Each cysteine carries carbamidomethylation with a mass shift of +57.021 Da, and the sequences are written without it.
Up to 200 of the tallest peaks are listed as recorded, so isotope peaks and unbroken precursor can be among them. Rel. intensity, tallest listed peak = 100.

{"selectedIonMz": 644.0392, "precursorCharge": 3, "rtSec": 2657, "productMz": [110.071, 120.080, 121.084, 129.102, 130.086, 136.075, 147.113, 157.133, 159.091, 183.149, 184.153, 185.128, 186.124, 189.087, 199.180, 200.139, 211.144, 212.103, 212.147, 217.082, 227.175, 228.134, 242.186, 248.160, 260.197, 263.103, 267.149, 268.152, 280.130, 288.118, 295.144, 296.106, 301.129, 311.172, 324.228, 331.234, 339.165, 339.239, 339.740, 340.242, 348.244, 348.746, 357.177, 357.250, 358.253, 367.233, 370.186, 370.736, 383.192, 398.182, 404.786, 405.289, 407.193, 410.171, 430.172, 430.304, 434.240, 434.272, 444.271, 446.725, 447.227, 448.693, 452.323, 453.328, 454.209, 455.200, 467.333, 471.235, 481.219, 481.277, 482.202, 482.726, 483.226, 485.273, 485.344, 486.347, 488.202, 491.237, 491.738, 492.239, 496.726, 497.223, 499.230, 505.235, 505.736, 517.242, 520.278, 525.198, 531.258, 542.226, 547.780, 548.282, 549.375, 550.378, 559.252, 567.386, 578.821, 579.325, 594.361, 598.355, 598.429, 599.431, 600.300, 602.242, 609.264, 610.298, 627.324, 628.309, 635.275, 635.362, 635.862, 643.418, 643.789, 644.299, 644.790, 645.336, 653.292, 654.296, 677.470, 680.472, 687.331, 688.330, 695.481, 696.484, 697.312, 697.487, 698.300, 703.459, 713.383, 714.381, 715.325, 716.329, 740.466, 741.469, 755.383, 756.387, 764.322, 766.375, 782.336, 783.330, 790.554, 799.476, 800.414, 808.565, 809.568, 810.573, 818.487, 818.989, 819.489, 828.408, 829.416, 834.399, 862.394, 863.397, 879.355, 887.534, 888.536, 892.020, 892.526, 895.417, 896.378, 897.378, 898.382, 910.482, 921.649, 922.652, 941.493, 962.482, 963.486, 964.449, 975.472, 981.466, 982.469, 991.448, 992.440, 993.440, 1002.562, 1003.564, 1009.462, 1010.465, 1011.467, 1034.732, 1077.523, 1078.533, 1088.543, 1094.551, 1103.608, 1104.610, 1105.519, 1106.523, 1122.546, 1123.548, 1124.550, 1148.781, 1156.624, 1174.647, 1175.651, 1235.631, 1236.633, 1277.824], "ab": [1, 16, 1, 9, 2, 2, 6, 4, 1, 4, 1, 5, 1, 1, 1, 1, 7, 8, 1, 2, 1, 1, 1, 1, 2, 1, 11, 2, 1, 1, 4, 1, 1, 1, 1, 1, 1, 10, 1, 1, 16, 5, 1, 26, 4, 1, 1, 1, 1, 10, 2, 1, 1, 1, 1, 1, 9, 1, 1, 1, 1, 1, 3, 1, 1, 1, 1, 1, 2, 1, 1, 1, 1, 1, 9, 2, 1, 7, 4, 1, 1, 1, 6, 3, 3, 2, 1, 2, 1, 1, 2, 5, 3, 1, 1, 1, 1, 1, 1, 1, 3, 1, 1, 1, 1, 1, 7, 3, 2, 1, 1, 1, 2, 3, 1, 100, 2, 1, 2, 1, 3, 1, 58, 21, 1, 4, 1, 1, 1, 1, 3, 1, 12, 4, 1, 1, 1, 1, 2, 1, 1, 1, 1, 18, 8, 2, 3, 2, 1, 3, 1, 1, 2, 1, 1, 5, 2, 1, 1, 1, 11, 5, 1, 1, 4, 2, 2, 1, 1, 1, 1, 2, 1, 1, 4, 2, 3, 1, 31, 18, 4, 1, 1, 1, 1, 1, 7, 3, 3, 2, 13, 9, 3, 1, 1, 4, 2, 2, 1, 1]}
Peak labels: imm F 120.080, imm F 13C 121.084, y(1)-H2O 129.102, y(1)-NH3 130.086, y(1) 147.113, int IP-CO 183.149, int IP-CO 13C 184.153, int LI-CO 199.180, int NL-CO 200.139, int IP 211.144, int IP 13C 212.147, int LI 227.175, int NL 228.134, y(2)-H2O 242.186, y(2) 260.197, int FD 263.103, a(2) 267.149, a(2) 13C 268.152, b(2) 295.144, int IIP 324.228, int ENL-H2O 339.165, y(3)-H2O 339.239, y(3)-H2O 13C 340.242, y(6)++ 348.244, y(6)++ 13C 348.746, int ENL 357.177, y(3) 357.250, y(3) 13C 358.253, y(7)++ 404.786, y(7)++ 13C 405.289, b(3) 410.171, b(7)++ 448.693, int IPIK 452.323, int IPIK 13C 453.328, y(4)-H2O 467.333, int KENL 485.273, y(4) 485.344, y(4) 13C 486.347, int DDKE 488.202, b(8)-NH3++ 496.726, b(8)-NH3++ 13C 497.223, b(8)++ 505.235, b(8)++ 13C 505.736, b(4) 525.198, int PIKPL 549.375, int PIKPL 13C 550.378, y(5) 598.429, y(5) 13C 599.431, b(5) 653.292, b(5) 13C 654.296, y(6) 695.481, y(6) 13C 696.484, y(6) 13C2 697.487, y(12)++ 703.459, b(6)-H2O 764.322, b(6) 782.336, y(7) 808.565, y(7) 13C 809.568, y(7) 13C2 810.573, y(14)++ 818.487, y(14)++ 13C 818.989, y(14)++ 13C2 819.489, b(7)-NH3 879.355, y(15)++ 892.020, y(15)++ 13C 892.526, b(7) 896.378, b(7) 13C 897.378, b(7) 13C2 898.382, y(8) 921.649, y(8) 13C 922.652, a(8) 981.466, a(8) 13C 982.469, b(8)-H2O 991.448, b(8)-NH3 992.440, b(8)-NH3 13C 993.440, b(8) 1009.462, b(8) 13C 1010.465, b(8) 13C2 1011.467, y(9) 1034.732, a(9) 1094.551, b(9)-NH3 1105.519, b(9)-NH3 13C 1106.523, b(9) 1122.546, b(9) 13C 1123.548, b(9) 13C2 1124.550, y(10) 1148.781, b(10) 1235.631, b(10) 13C 1236.633, y(11) 1277.824
Sequence: FFDDKENLIIPIKPLK
Chance of being right: 0.99
Modified residues: none | Monoisotopic mass: 1929.0975 Da | Precursor mass error: -0.9 ppm | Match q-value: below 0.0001 | Stretches of unproven order: none
Apparently also in the isolation window: IATDFPNVVAIK (2+), giving b(2) 185.128, y(3) 331.234, y(4) 430.304, y(6) 643.418, y(7) 740.466, y(8) 887.534, y(9) 1002.562, y(10) 1103.608, y(11) 1174.647

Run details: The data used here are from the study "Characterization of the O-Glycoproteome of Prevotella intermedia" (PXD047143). Organism: Prevotella intermedia ATCC 25611 = DSM 20706. Recorded for this sample: strain: ATCC 25611. Proteolysis was carried out with trypsin. Instrument: Orbitrap Fusion Lumos.